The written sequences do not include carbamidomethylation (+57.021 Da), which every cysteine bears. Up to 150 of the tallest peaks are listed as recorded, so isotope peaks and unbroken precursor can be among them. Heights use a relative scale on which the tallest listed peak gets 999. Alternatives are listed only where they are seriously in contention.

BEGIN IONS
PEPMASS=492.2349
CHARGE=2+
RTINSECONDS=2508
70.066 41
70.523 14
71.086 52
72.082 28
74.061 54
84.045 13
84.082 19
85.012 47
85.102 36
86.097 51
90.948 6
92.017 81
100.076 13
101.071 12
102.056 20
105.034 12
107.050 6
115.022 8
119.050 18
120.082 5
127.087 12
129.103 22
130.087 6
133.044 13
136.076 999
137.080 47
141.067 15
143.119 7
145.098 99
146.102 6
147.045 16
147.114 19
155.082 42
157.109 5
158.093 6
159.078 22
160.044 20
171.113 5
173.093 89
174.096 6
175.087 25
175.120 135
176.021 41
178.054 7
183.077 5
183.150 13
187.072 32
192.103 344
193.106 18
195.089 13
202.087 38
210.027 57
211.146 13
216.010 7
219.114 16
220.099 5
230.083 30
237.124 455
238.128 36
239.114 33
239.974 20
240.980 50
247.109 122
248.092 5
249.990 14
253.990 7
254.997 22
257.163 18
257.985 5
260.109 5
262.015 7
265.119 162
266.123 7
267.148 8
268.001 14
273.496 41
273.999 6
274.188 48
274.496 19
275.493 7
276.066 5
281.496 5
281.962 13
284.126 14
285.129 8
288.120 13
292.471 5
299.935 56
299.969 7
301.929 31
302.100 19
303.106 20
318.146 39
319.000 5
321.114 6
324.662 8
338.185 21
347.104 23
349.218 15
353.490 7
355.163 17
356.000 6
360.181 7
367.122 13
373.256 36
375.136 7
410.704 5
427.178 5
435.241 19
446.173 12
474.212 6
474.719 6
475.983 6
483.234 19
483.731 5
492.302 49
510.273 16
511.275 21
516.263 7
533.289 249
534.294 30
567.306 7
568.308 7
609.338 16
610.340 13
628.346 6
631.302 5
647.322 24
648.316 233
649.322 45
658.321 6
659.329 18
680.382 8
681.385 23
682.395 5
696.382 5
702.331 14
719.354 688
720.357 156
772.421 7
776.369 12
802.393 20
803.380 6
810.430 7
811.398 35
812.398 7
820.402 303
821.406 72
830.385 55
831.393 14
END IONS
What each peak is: y1 +R at 175.120, y2 +V at 274.188, y3 +V at 373.256, y4 +C at 533.289, y4++ at 267.148, y5 +D at 648.316, y5++ at 324.662, y6 +A at 719.354, y6++ at 360.181, y7 +T at 820.402, y7++ at 410.704, b2 +YT at 265.119, y1-H2O at 157.109, y1-NH3 at 158.093, y2-NH3 at 257.163, y4-NH3 at 516.263, y6-NH3 at 702.331, y7-H2O at 802.393, y7-NH3 at 803.380, b2-H2O at 247.109, b3-H2O at 318.146, a2 at 237.124, prec-H2O++ at 483.234, int. TA-CO at 145.098, int. TA-H2O at 155.082, int. AD-CO at 159.078, int. TA at 173.093, int. AD at 187.072, int. CV at 260.109, int. DC at 276.066, int. TAD at 288.120, int. ADC at 347.104, int. DCV at 375.136, int. ADCV at 446.173, imm. V at 72.082, imm. T at 74.061, imm. C(cam) at 133.044, imm. Y at 136.076, imm. Y isotope at 137.080, int. TA-CO isotope at 146.102, int. TA isotope at 174.096, a2 isotope at 238.128, b2 isotope at 266.123, prec-H2O++ isotope at 483.731, y4 isotope at 534.294, y5 isotope at 649.322, y6 isotope at 720.357, y7 isotope at 821.406
ID: YTADCVVR
Assignment confidence: 0.99
Also possible: none
PTMs: only the fixed ones; Chemical formula: C41H66N12O14S; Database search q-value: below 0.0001; Precursor neutral mass: 982.455 Da; Residues whose order the peaks leave open: none

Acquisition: The peptides result from digestion with trypsin. For these measurements the instrument was Q Exactive.